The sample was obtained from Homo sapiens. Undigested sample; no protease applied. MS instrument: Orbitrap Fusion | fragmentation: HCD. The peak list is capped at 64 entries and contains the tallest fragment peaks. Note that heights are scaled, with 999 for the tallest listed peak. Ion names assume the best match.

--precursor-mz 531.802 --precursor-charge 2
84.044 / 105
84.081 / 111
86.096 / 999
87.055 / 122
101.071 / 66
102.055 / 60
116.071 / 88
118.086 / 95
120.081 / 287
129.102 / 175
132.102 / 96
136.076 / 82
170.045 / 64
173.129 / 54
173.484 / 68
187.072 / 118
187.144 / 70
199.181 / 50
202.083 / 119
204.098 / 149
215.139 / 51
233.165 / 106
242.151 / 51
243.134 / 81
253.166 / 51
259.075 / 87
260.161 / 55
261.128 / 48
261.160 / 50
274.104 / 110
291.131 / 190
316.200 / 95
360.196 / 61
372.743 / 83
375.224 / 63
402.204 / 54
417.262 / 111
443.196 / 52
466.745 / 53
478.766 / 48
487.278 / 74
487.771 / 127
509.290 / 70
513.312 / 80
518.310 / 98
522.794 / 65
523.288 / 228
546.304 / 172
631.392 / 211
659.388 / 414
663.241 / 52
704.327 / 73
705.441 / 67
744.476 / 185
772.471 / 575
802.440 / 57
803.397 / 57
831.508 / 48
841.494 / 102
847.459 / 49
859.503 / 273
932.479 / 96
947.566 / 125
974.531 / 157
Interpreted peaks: 204.098 -> y2, 291.131 -> y3, 802.440 -> y7, 261.160 -> b2, 417.262 -> b3, 546.304 -> b4, 659.388 -> b5, 772.471 -> b6, 859.503 -> b7, 487.278 -> b8(2+), 187.072 -> y2-NH3, 274.104 -> y3-NH3, 841.494 -> b7-H2O, 478.766 -> b8-NH3(2+), 233.165 -> a2, 518.310 -> a4, 631.392 -> a5, 744.476 -> a6, 831.508 -> a7, 522.794 -> p-H2O(2+), 523.288 -> p-NH3(2+), 202.083 -> SN internal, 215.139 -> EL-CO internal, 243.134 -> EL internal, 84.044 -> immonium E-H2O, 86.096 -> immonium L/I, 87.055 -> immonium N, 102.055 -> immonium E, 120.081 -> immonium F
Best match: FLRELISNA
Reliability: more likely than not, 70%
Also possible: FIRELISNA (less likely, 30%)